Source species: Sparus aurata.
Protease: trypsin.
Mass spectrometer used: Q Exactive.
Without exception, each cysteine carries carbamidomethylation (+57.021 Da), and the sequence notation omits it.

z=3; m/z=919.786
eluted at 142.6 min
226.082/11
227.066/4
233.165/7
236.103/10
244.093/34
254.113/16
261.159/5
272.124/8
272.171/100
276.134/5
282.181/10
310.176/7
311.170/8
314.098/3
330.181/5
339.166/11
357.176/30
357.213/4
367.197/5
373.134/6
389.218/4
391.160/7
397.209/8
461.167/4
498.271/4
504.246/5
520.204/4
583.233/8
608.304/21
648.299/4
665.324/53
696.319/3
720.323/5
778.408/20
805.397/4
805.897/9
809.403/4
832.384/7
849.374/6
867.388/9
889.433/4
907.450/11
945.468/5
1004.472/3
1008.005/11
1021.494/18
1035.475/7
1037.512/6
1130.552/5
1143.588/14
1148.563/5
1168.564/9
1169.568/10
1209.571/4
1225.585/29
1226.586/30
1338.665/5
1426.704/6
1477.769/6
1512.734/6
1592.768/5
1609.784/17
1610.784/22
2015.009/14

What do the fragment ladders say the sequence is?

The precursor ion at m/z 919.786 carries charge 3+, so its neutral mass is 2756.336 Da.

Beginning at water plus a proton (19.018), read the y ions from the C-terminus:
y2 310.176: +291.158 = possibly K + Y (order not shown)
y3 397.209: +87.033 = S
y5 608.304: +211.095 = possibly N + P (order not shown)
y6 665.324: +57.020 = G
y7 778.408: +113.084 = L/I
y8 907.450: +129.042 = E
y9 1021.494: +114.044 = N
y10 1168.564: +147.070 = F
y11 1225.585: +57.021 = G
y12 1338.665: +113.080 = L/I
y14 1512.734: +174.069 = a mass that would fit S + S
y15 1609.784: +97.050 = P
Taking the last y ion from MH+ leaves 1147.56 = residues not identified by this step

b series, reading in from the N-terminus, initial value a proton (1.007):
b2 261.159: +260.152 = possibly F + L/I (order not shown)
b3 389.218: +128.059 = Q
b4 504.246: +115.028 = D
b6 720.323: +216.077 = possibly D + T, or E + S (order not shown)
b7 867.388: +147.065 = F
b9 1035.475: +168.087 = possibly A + P (order not shown)
b10 1148.563: +113.088 = L/I

Putting the steps together: [260.152]QD[216.077]F[168.087]LP[174.069]LGFNELG[211.095]S[291.158]. This is not a full sequence. Each L may be isoleucine.

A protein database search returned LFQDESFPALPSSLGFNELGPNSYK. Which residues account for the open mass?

260.152 Da is LF, whose residues add up to 260.152.
216.077 Da is ES, whose residues add up to 216.075.
168.087 Da is PA, whose residues add up to 168.090.
174.069 Da is SS, whose residues add up to 174.064.
211.095 Da is PN, whose residues add up to 211.096.
291.158 Da is YK, whose residues add up to 291.158.
The peptide's calculated mass is 2756.333 Da.

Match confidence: 99%
Labelled peaks: 310.176 y2, 397.209 y3, 608.304 y5, 665.324 y6, 778.408 y7, 907.450 y8, 1021.494 y9, 1168.564 y10, 1225.585 y11, 1338.665 y12, 1512.734 y14, 1609.784 y15, 805.397 y15++, 261.159 b2, 389.218 b3, 504.246 b4, 720.323 b6, 867.388 b7, 1035.475 b9, 1148.563 b10, 648.299 y6-NH3, 889.433 y8-H2O, 1004.472 y9-NH3, 1592.768 y15-NH3, 849.374 b7-H2O, 1130.552 b10-H2O, 233.165 a2, 254.113 int(PSS-H2O), 272.124 int(PSS), 282.181 int(PAL), 339.166 int(NEL-H2O), 357.176 int(NEL), 373.134 int(QDE), 391.160 int(FQD), 520.204 int(FQDE), 1169.568 y10 isotope, 1226.586 y11 isotope, 1610.784 y15 isotope